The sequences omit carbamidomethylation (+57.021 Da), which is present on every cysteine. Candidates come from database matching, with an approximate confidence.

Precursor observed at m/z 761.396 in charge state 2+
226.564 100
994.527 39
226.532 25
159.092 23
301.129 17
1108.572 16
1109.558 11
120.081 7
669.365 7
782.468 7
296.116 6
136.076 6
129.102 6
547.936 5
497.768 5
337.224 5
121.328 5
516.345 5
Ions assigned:
m/z 669.365: y5
m/z 994.527: y8
m/z 497.768: y8++
m/z 1108.572: y9
m/z 301.129: b3
m/z 120.081: imm(F)
m/z 136.076: imm(Y)
m/z 159.092: imm(W)
Shortlist: {"GGWLNPDIALYFR": 0.90}
Modified residues: none
Theoretical neutral mass: 1520.7776 Da
Cleavages seen: 4 of 12
Protein match: Beta-glucosidase (Ferpe_0040, H9U9K9)
Location: 132-144
Taxon: Fervidobacterium pennivorans
Residues whose order the peaks leave open: G1-W3, P6-I8, A9-R13

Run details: The sample was prepared from Fervidobacterium pennivorans DSM 9078. Recorded for this sample: strain: DSM 9078; genome: CP003260. Proteins were proteolysed with trypsin. Instrument for these spectra: Orbitrap Exploris 480.